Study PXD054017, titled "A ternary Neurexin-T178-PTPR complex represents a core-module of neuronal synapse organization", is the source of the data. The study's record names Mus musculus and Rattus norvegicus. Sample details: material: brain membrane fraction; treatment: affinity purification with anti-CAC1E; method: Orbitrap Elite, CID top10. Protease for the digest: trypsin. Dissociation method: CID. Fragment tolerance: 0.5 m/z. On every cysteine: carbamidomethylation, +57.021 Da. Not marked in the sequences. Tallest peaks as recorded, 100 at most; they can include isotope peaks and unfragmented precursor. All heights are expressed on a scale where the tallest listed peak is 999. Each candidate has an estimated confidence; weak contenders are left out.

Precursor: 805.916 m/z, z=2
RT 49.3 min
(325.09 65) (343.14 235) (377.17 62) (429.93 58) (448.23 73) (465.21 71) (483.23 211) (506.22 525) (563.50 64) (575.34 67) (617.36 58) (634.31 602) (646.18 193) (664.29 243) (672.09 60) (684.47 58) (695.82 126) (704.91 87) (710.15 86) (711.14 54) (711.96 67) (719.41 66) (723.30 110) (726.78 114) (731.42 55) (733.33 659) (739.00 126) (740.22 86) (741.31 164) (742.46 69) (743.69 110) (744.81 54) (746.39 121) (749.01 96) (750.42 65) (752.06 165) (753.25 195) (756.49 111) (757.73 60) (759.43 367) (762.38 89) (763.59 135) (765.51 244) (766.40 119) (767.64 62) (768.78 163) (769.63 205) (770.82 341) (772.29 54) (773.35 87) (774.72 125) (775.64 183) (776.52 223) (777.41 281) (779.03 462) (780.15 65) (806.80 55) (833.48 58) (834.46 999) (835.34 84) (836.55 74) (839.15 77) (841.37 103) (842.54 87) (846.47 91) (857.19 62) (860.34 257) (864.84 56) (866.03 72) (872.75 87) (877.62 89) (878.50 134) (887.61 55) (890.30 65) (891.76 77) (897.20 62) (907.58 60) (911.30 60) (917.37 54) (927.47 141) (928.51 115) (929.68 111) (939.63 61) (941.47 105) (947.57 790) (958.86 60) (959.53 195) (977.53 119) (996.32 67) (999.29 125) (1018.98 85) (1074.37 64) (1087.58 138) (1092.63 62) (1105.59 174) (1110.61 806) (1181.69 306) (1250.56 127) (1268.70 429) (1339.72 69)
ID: SPSASAYLTVQYPAR
Estimated probability: 99%
PTMs: none
Elemental formula: C72H111N19O23
Matched intensity: 50%
Precursor neutral mass: 1609.817 Da
Residues the ladder does not order: P2-S3, Y12-R15
Ion assignments: 343.14 is b4 or y3, 483.23 is b6-18, 506.22 is y4, 617.36 is y5-17, 634.31 is y5, 664.29 is b7, 733.33 is y6, 759.43 is b8-18, 762.38 is y14^2+, 777.41 is b8, 834.46 is y7, 835.34 is y7 13C, 860.34 is b9-18, 878.50 is b9, 947.57 is y8, 959.53 is b10-18, 977.53 is b10, 1087.58 is b11-18, 1092.63 is y9-18, 1105.59 is b11, 1110.61 is y9, 1181.69 is y10, 1268.70 is y11, 1339.72 is y12